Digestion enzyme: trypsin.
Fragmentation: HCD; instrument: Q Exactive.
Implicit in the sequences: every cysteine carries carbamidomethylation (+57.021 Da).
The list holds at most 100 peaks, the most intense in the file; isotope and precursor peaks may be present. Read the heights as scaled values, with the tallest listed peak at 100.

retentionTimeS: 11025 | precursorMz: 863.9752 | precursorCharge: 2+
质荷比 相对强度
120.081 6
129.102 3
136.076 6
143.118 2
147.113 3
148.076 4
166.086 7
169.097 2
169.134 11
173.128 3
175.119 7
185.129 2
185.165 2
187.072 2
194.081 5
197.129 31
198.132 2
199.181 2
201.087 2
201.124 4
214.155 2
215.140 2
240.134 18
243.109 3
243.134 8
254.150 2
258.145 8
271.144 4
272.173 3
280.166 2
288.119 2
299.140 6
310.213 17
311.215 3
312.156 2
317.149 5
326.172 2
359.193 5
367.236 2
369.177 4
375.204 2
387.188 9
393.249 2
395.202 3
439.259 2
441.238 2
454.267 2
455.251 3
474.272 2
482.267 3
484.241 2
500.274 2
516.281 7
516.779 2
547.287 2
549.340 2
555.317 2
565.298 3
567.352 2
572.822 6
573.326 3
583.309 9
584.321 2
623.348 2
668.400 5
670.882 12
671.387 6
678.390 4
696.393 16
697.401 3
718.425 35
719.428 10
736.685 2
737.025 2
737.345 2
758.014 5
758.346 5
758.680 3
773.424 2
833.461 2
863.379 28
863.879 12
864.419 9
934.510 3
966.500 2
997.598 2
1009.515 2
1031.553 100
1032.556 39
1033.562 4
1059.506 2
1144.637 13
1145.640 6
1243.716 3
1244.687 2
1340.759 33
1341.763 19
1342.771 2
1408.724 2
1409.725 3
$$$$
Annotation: none made
Possible identities: no peptide assigned